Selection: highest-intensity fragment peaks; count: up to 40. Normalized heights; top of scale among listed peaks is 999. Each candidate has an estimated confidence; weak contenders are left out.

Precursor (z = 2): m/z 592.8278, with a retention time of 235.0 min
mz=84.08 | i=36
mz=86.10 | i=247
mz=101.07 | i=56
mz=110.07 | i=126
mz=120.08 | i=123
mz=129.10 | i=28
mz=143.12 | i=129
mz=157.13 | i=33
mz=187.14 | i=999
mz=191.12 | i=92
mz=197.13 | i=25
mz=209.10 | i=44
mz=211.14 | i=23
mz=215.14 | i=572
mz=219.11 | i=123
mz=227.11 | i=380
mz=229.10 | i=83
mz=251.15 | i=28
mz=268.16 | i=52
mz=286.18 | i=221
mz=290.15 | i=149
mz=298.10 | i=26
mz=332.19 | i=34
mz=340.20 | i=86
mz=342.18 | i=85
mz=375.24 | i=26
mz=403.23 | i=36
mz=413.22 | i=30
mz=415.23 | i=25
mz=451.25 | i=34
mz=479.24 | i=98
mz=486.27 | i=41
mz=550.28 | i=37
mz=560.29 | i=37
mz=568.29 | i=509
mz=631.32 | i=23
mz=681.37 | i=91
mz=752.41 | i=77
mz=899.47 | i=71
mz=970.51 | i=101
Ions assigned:
- y2, 227.11
- y3, 340.20
- y5, 568.29
- y6, 681.37
- y7, 752.41
- y8, 899.47
- y9, 970.51
- b2, 215.14
- b3, 286.18
- y2-H2O, 209.10
- b2-H2O, 197.13
- b3-H2O, 268.16
- b4-H2O, 415.23
- b5-H2O, 486.27
- a2, 187.14
- int AF-CO, 191.12
- int IP, 211.14
- int AF, 219.11
- int PM, 229.10
- int IH, 251.15
- int AFA, 290.15
- int LAF, 332.19
- int IPM, 342.18
- int LAFA, 403.23
- int AIPM, 413.22
- int PMIH, 479.24
- immonium L/I, 86.10
- immonium H, 110.07
- immonium F, 120.08
Candidate sequences: {"TLAFAIPMIHA": "99%"}
Modified residues: none
Chemical formula: C56H89N13O13S
Mass error: -1.1 ppm
Intensity explained: 91%
Bonds covered: 7 of 10
Precursor neutral mass: 1183.641 Da
Order not fixed by the main ion series: T1-L2, P7-M8, H10-A11

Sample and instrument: The sample comes from Homo sapiens. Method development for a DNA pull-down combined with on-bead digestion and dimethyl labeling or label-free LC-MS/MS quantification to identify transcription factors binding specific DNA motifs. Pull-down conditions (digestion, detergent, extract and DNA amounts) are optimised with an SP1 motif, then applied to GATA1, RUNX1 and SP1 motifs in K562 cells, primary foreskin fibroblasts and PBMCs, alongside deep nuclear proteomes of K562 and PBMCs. Sample conditions: strain: K562; treatment: none (nuclear proteome); extract: nuclear extract, FASP digest; method: label-free, SAX fractionation; fraction: SAX pH 8. Ion dissociation was performed by HCD.